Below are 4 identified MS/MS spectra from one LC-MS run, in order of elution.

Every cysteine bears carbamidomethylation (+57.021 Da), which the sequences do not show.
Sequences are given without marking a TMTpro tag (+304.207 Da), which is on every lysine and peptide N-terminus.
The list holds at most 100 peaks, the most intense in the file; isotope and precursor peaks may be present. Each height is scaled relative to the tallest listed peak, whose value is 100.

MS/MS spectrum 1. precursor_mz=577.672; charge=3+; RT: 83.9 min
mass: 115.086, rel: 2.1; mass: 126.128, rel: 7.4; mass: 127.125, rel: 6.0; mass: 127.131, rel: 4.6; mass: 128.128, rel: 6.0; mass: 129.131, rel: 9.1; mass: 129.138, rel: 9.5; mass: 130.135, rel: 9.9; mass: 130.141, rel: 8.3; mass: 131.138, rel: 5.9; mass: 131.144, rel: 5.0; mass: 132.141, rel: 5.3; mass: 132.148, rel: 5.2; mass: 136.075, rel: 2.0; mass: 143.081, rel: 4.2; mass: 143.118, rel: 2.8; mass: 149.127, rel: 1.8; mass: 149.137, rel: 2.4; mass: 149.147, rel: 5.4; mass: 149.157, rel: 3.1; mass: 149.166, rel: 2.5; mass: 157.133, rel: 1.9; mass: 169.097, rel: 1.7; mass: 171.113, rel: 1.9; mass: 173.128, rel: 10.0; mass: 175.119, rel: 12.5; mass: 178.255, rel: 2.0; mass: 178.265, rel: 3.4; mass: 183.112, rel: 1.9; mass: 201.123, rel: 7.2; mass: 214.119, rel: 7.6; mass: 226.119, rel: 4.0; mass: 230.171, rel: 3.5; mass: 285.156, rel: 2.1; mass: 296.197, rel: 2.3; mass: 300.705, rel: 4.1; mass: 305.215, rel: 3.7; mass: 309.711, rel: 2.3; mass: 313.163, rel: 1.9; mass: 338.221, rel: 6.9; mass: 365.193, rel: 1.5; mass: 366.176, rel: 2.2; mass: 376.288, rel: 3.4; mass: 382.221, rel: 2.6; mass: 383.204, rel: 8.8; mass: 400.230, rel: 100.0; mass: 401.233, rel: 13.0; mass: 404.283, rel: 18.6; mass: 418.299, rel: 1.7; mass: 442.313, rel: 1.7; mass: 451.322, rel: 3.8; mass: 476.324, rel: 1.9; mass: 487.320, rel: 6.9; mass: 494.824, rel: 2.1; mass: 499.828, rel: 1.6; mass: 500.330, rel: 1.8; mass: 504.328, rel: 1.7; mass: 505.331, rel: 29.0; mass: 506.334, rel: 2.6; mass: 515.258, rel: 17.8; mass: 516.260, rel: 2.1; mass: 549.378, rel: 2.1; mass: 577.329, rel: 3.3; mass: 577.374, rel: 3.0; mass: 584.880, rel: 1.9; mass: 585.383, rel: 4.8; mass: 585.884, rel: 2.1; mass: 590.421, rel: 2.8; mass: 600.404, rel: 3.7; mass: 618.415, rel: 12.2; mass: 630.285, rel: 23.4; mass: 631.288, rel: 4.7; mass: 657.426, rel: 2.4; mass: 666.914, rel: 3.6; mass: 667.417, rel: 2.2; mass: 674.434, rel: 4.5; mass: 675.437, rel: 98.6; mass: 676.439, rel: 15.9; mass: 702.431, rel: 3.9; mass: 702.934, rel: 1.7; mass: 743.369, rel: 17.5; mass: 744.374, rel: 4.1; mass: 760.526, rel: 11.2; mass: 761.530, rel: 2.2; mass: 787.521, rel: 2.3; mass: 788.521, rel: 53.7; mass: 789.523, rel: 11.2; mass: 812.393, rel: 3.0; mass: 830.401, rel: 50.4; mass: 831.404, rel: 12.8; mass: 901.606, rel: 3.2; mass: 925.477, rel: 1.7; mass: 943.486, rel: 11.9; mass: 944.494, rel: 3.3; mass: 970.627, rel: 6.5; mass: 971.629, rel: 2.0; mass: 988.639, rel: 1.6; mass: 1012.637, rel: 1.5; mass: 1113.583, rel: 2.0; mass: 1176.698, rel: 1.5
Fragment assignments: y1 at 175.119; y3 at 400.230; y4 at 515.258; y5 at 630.285; y6 at 743.369; y7 at 830.401; y8 at 943.486; y10 at 1113.583; b1 at 404.283; b2 at 505.331; b3 at 618.415; b4 at 675.437; b5 at 788.521; b6 at 901.606; b7 at 988.639; y3-H2O at 382.221; y3-NH3 at 383.204; y7-H2O at 812.393; y8-H2O at 925.477; b2-H2O at 487.320; b3-H2O at 600.404; b4-H2O at 657.426; b7-H2O at 970.627; a1 at 376.288; a3 at 590.421; a5 at 760.526; internal IG-CO at 143.118; internal IG at 171.113; internal LS-CO at 173.128; internal LS-H2O at 183.112; internal LS at 201.123; internal PQ at 226.119; intact tag at 305.215; tag reporter at 126.128; tag reporter at 127.125; tag reporter at 127.131; tag reporter at 128.128; tag reporter at 129.131; tag reporter at 129.138; tag reporter at 130.135; tag reporter at 130.141; tag reporter at 131.138; tag reporter at 131.144; tag reporter at 132.141; tag reporter at 132.148; y3 13C at 401.233; b2 13C at 506.334; y4 13C at 516.260; y5 13C at 631.288; b4 13C at 676.439; y6 13C at 744.374; a5 13C at 761.530; b5 13C at 789.523; y7 13C at 831.404; y8 13C at 944.494; b7-H2O 13C at 971.629
Ranked matches:
1. VTIGLLSLDDPQR (0.99)
PTMs: only the fixed ones
Species: Mus musculus
Residues the ladder does not order: P11-Q12

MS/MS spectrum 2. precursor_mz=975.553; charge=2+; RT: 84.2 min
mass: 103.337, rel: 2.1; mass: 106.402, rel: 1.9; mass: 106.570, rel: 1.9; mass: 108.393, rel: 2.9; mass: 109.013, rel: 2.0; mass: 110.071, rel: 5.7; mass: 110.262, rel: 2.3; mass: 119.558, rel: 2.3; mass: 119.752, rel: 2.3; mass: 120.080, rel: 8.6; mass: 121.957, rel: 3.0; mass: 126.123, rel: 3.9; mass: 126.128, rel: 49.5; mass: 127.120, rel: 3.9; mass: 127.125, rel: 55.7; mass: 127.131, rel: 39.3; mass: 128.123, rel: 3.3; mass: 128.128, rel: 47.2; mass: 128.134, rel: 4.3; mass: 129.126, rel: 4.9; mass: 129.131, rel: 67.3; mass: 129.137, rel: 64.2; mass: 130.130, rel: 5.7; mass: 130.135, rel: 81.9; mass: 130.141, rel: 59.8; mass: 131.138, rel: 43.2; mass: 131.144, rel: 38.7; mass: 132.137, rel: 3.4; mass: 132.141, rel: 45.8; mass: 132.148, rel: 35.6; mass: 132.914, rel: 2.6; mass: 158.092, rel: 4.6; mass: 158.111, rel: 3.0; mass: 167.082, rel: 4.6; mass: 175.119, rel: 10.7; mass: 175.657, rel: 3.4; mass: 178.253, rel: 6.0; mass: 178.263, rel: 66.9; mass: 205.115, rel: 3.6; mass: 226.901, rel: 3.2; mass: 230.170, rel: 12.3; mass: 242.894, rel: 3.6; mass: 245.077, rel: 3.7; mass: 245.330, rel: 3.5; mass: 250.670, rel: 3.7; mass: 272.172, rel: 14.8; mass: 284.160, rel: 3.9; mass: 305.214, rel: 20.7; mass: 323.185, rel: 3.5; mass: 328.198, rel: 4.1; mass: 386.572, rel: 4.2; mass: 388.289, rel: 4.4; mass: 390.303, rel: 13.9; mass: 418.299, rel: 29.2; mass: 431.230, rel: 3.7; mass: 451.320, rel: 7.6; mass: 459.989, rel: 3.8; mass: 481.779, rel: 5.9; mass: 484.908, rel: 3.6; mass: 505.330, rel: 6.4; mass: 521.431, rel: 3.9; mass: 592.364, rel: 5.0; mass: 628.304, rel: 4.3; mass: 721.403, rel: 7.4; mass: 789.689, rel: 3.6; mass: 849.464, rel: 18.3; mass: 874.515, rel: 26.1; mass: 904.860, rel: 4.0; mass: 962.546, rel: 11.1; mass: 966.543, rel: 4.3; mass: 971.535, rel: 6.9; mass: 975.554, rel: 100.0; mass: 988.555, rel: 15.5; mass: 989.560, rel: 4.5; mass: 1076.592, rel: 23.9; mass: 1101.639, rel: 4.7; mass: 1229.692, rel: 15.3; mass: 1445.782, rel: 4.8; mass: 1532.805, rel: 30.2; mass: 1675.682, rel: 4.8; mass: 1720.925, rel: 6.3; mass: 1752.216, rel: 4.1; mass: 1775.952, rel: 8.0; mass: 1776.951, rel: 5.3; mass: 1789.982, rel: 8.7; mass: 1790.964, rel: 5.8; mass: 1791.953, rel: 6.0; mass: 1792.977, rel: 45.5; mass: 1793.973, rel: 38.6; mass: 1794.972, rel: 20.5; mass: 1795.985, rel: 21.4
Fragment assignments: y1 at 175.119; y8 at 874.515; y9 at 988.555; y10 at 1101.639; y11 at 1229.692; y13 at 1445.782; y14 at 1532.805; b1 at 418.299; b2 at 505.330; b3 at 592.364; b4 at 721.403; b5 at 849.464; b6 at 962.546; b7 at 1076.592; y1-NH3 at 158.092; y3-NH3 at 328.198; y9-NH3 at 971.535; a1 at 390.303; parent-H2O^2 at 966.543; parent^2 at 975.554; internal PSV at 284.160; internal PSVF at 431.230; Imm-F at 120.080; intact tag at 305.214; tag reporter at 126.123; tag reporter at 126.128; tag reporter at 127.120; tag reporter at 127.125; tag reporter at 127.131; tag reporter at 128.123; tag reporter at 128.128; tag reporter at 128.134; tag reporter at 129.126; tag reporter at 129.131; tag reporter at 129.137; tag reporter at 130.130; tag reporter at 130.135; tag reporter at 130.141; tag reporter at 131.138; tag reporter at 131.144; tag reporter at 132.137; tag reporter at 132.141; tag reporter at 132.148; y9 13C at 989.560
Ranked matches:
1. LSSEQLNPSVFVGLR (0.99)
PTMs: only the fixed ones
Species: Mus musculus
Residues the ladder does not order: P8-L14

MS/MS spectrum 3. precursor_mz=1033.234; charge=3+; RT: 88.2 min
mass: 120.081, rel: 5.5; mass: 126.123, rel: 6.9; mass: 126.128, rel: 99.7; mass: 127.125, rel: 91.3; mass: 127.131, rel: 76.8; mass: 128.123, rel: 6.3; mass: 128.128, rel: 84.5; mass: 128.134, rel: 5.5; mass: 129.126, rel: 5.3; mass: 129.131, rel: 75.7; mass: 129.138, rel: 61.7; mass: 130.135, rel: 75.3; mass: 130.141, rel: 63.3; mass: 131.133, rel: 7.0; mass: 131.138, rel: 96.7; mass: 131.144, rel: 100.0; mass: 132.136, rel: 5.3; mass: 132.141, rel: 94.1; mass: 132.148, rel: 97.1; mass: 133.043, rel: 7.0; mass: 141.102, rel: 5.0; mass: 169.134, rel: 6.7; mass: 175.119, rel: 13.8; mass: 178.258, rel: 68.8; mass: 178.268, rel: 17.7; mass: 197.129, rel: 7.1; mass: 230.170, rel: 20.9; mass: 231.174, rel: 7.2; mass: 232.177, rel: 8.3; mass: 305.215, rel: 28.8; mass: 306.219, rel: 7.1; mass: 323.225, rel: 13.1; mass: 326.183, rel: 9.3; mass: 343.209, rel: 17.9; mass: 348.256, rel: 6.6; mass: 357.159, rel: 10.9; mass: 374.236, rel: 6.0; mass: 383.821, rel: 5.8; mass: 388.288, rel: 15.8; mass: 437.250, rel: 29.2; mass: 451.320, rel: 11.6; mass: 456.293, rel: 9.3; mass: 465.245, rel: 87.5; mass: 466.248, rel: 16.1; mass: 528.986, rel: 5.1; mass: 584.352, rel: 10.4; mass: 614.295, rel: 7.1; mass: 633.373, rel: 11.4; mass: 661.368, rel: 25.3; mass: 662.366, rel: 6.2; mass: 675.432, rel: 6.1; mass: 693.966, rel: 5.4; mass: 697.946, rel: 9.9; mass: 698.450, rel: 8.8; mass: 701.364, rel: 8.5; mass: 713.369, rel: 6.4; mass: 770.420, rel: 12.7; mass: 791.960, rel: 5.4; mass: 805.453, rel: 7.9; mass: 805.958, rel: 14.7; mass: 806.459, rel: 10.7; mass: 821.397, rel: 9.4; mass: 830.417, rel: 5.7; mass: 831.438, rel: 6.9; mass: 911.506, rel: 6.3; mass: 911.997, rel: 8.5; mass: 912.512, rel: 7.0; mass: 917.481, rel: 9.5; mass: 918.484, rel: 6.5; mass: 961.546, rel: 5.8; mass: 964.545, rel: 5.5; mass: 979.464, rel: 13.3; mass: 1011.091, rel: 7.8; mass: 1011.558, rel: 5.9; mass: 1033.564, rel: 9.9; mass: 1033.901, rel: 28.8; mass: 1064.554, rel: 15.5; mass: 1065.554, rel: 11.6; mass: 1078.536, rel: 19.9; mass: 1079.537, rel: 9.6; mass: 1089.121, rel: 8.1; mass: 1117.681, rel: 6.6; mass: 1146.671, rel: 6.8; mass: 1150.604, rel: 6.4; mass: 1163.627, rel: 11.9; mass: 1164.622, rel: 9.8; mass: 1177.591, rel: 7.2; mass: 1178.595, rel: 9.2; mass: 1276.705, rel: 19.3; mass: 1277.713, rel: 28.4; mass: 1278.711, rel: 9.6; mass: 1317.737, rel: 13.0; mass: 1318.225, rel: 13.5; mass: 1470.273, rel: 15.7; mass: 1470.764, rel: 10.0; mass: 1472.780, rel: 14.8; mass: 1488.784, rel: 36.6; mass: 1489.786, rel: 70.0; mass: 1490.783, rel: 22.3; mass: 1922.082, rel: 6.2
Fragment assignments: y1 at 175.119; y3 at 343.209; y4 at 456.293; y5 at 584.352; y7 at 770.420; y8 at 917.481; y9 at 1064.554; y10 at 1163.627; y11 at 1276.705; y13 at 1488.784; b1 at 465.245; b3 at 661.368; b4 at 821.397; b6 at 979.464; b7 at 1078.536; b8 at 1177.591; b9^2 at 805.453; y3-NH3 at 326.183; a1 at 437.250; a3 at 633.373; internal PVC at 357.159; internal PVCTGV at 614.295; Imm-F at 120.081; Imm-C(cam) at 133.043; intact tag at 305.215; tag reporter at 126.123; tag reporter at 126.128; tag reporter at 127.125; tag reporter at 127.131; tag reporter at 128.123; tag reporter at 128.128; tag reporter at 128.134; tag reporter at 129.126; tag reporter at 129.131; tag reporter at 129.138; tag reporter at 130.135; tag reporter at 130.141; tag reporter at 131.133; tag reporter at 131.138; tag reporter at 131.144; tag reporter at 132.136; tag reporter at 132.141; tag reporter at 132.148; intact tag 13C at 306.219; b1 13C at 466.248; b3 13C at 662.366; b9^2 13C at 805.958; b9^2 13C2 at 806.459; y8 13C at 918.484; y9 13C at 1065.554; b7 13C at 1079.537; y10 13C at 1164.622; b8 13C at 1178.595; y11 13C at 1277.713; y11 13C2 at 1278.711
Ranked matches:
1. CPVCTGVVKPDIVFFGEQLPAR (0.99)
PTMs: only the fixed ones
Species: Mus musculus
Residues the ladder does not order: P2-V3, T5-G6, P10-D11, G16-E17, P20-A21

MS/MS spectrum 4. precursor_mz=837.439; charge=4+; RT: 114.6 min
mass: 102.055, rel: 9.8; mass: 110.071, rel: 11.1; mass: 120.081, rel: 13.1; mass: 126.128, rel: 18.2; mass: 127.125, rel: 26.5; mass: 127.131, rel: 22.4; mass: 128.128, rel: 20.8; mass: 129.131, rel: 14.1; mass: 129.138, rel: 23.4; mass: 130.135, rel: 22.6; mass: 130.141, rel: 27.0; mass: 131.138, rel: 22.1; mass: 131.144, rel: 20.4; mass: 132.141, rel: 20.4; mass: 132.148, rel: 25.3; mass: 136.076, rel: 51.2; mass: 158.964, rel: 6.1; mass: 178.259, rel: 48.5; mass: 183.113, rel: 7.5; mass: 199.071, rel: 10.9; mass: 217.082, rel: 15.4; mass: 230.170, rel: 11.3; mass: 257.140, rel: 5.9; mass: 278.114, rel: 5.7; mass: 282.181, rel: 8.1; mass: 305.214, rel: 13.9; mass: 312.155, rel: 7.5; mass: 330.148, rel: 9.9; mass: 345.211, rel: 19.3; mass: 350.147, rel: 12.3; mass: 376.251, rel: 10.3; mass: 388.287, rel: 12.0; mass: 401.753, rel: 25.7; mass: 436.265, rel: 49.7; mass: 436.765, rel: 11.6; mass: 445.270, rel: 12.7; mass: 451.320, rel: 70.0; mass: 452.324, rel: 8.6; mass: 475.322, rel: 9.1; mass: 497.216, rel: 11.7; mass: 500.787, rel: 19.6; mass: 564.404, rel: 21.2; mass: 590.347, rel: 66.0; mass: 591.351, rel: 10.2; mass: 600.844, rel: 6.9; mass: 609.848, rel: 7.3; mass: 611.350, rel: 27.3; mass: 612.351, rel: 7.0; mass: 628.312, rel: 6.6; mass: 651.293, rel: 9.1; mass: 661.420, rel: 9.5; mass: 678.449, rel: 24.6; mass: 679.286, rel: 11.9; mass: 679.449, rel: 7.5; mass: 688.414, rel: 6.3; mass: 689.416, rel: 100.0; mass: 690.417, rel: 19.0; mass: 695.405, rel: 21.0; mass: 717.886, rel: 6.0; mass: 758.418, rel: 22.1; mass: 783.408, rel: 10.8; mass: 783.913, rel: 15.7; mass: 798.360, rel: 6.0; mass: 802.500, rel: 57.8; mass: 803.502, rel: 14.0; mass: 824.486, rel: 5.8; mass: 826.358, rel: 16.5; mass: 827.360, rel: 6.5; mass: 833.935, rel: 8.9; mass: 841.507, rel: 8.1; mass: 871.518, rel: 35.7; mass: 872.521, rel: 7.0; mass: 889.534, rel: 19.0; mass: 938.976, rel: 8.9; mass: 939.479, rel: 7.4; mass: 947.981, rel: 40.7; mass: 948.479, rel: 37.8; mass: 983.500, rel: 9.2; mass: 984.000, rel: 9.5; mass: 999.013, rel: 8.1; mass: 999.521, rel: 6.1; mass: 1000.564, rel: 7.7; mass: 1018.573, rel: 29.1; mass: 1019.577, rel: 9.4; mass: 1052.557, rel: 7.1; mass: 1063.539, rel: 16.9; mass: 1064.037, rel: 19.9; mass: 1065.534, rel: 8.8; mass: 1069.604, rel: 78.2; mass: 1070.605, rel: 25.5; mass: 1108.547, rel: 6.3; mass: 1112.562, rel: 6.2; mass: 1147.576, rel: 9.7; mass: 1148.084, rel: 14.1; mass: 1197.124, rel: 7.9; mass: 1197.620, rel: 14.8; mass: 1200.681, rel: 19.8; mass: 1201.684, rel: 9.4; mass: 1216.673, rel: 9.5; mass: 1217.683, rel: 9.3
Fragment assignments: y1 at 451.320; y2 at 611.350; y3 at 758.418; y6 at 1069.604; y7 at 1216.673; y10^2 at 783.408; y11^2 at 833.935; y13^2 at 947.981; y14^2 at 983.500; y16^2 at 1108.547; b1 at 376.251; b2 at 475.322; b3 at 590.347; b4 at 689.416; b5 at 802.500; b6 at 889.534; b7 at 1018.573; y13-H2O^2 at 938.976; b7-H2O at 1000.564; b9-H2O at 1200.681; a4 at 661.420; internal SE-H2O at 199.071; internal SE at 217.082; internal PMT at 330.148; internal PDH at 350.147; internal PDHF at 497.216; internal PMTPDH at 679.286; Imm-E at 102.055; Imm-H at 110.071; Imm-F at 120.081; Imm-Y at 136.076; intact tag at 305.214; tag reporter at 126.128; tag reporter at 127.125; tag reporter at 127.131; tag reporter at 128.128; tag reporter at 129.131; tag reporter at 129.138; tag reporter at 130.135; tag reporter at 130.141; tag reporter at 131.138; tag reporter at 131.144; tag reporter at 132.141; tag reporter at 132.148; y1 13C at 452.324; b3 13C at 591.351; y2 13C at 612.351; b4 13C at 690.417; y10^2 13C at 783.913; b5 13C at 803.502; y13-H2O^2 13C at 939.479; y13^2 13C at 948.479; y14^2 13C at 984.000; b7 13C at 1019.577; y6 13C at 1070.605; b9-H2O 13C at 1201.684; y7 13C at 1217.683
Ranked matches:
1. AVDVLSELSYAPMTPDHFPTLFCK (0.99)
PTMs: only the fixed ones
Species: Mus musculus
Residues the ladder does not order: S9-Y10, P12-M13, P15-H17, P19-L21

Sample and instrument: The origin of the sample is Mus musculus. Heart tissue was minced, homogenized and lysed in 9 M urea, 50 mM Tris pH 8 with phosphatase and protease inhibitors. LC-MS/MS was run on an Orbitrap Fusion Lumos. Recorded for this sample: material: heart. Protease used: trypsin. Recorded with HCD fragmentation (instrument: Orbitrap Fusion Lumos).